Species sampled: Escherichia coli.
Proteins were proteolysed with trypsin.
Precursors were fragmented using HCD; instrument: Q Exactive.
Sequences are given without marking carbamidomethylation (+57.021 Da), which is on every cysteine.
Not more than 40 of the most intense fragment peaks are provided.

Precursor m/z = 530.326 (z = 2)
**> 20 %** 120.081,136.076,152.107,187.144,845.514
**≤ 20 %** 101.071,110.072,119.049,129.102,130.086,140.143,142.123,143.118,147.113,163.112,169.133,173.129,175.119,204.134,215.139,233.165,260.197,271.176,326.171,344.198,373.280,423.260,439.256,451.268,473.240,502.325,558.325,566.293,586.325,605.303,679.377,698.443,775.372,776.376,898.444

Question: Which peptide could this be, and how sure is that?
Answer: TLFK(cr)ELIK - 99%

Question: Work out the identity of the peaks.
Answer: imm(F) = 120.081, y1-H2O = 129.102, y1-NH3 = 130.086, y1 = 147.113, a2 = 187.144, b2 = 215.139, y2 = 260.197, K(cr)E internal = 326.171, b3-H2O = 344.198, y3 = 373.280, y6^2 = 423.260, K(cr)EL internal = 439.256, FK(cr)E internal = 473.240, y4 = 502.325, b4 = 558.325, LFK(cr)E internal = 586.325, y5 = 698.443, y6 = 845.514